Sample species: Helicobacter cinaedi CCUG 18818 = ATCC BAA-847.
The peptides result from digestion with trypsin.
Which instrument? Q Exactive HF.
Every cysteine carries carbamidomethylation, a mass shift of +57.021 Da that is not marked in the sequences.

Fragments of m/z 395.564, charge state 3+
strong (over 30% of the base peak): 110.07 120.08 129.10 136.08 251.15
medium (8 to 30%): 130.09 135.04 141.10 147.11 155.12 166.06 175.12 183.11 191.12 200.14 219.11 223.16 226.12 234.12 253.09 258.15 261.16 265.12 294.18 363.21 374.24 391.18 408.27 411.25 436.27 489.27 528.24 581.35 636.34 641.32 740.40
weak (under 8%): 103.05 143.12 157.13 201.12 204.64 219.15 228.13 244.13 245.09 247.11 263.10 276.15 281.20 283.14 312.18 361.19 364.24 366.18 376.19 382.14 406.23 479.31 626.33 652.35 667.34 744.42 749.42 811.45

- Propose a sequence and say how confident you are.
  GKLHIFDLNK 99%

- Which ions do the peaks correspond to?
  imm. H	110.07
imm. F	120.08
y1-H2O	129.10
y1-NH3	130.09
b3-H2O²⁺	141.10
y1	147.11
y2-NH3	244.13
y2	261.16
b3-H2O	281.20
internal LHI	364.24
y3	374.24
internal IFD	376.19
b7²⁺	406.23
a4	408.27
b4	436.27
y4	489.27
y5	636.34
y6	749.42
b7	811.45
Probably mixed in: NIAFVIHDEK/3 at m/z 395.88, with b2 228.13, y2 276.15, y3 391.18, y4 528.24, y5 641.32, y6 740.40